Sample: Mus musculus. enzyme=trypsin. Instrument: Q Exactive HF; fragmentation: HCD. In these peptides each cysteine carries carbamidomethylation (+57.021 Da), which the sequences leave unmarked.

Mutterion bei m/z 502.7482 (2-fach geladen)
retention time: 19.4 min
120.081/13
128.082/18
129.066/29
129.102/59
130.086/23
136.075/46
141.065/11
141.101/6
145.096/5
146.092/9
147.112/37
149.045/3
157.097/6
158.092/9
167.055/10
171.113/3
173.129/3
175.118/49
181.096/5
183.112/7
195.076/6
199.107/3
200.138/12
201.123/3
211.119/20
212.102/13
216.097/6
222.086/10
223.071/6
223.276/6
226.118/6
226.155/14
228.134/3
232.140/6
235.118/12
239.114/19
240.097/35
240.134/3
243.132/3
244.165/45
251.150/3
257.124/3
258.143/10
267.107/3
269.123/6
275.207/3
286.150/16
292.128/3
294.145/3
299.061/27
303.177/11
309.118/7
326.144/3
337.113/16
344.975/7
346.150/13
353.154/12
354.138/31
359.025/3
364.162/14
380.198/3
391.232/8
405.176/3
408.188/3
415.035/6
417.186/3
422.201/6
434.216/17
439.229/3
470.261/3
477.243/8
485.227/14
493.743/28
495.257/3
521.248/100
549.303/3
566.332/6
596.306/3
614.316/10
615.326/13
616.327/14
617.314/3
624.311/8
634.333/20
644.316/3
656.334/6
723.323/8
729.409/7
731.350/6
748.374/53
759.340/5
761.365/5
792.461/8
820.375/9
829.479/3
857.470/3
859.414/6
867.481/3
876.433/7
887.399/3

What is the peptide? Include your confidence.
QQNISMQR (0.99)

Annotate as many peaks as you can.
521.248 [y4] | 748.374 [y6] | 175.118 [y1] | 240.097 [b2-NH3] | 354.138 [b3-NH3] | 493.743 [parent-H2O 2+] | 634.333 [y5] | 239.114 [b2-H2O] | 434.216 [y3] | 286.150 [y2-NH3] | 616.327 [y5-H2O] | 353.154 [b3-H2O] | 303.177 [y2] | 158.092 [y1-NH3] | 876.433 [y7] | 731.350 [y6-NH3] | 859.414 [y7-NH3] | 257.124 [b2] | 417.186 [y3-NH3]

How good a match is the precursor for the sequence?
Error -5.0 ppm vs. calculated m/z 502.7507.

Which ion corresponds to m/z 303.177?
m/z 303.177 is assigned as y2, that is, the last 2 residues (QR), charge 1+.